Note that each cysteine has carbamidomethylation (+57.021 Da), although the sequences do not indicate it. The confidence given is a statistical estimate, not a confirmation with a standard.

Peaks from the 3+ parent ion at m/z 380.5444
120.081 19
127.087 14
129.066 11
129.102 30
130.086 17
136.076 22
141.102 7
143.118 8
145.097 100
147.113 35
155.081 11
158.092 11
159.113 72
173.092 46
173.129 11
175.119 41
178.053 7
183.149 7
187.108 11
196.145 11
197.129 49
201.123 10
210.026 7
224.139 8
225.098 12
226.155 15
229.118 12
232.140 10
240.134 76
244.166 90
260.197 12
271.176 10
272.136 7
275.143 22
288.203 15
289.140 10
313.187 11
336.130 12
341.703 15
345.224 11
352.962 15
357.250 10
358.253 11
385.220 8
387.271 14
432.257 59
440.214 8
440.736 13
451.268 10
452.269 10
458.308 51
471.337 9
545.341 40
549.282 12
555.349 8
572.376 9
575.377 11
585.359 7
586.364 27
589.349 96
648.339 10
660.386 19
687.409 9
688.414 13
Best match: QLESHLSLGR, 0.99
Calculated monoisotopic mass: 1138.6095 Da
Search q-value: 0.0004
Source protein: Peroxisomal membrane protein 11B (PEX11B, O96011)
Position in protein: 47-56
Protein's organism: Homo sapiens
Stretches of unproven order: Q1-E3
Marked peaks:
y1 175.119
y2 232.140
y3 345.224
y4 432.257
y5 545.341
y6^2+ 341.703
y7^2+ 385.220
y1-17 158.092
y8-18^2+ 440.736
b2-18 224.139
b4-18 440.214
b5-18^2+ 289.140
Probably co-isolated: TAMAVLR, 2+, precursor 381.22. Ions: b2 173.092, y2 288.203, y3 387.271, y4 458.308, y5 589.349, y6 660.386

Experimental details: The sample was obtained from Homo sapiens. Digestion enzyme: trypsin. Which instrument and fragmentation? Q Exactive HF and HCD.